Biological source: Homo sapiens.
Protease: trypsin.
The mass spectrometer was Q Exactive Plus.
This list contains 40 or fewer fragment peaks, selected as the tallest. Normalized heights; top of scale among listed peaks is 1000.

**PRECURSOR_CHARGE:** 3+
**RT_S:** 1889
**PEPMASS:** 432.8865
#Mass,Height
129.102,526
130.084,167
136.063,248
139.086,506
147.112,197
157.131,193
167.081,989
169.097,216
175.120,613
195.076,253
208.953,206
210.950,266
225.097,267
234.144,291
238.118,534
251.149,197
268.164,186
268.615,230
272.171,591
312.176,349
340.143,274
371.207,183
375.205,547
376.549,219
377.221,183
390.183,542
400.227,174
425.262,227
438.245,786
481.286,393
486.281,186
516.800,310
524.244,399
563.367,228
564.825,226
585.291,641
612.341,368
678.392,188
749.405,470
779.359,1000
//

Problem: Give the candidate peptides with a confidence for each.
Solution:
1. S[+79.9663]PAVLHLQHSK [99%]

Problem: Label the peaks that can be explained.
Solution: y1 147.112 | y2 234.144 | y3 371.207 | y5 612.341 | y6 749.405 | y6^2+ 375.205 | y8^2+ 481.286 | y9^2+ 516.800 | y10^3+ 377.221 | y1-H2O 129.102 | y1-NH3 130.084 | b2-H3PO4 167.081 | b3-H3PO4 238.118 | precursor-H3PO4^3+ 400.227 | int PAV 268.164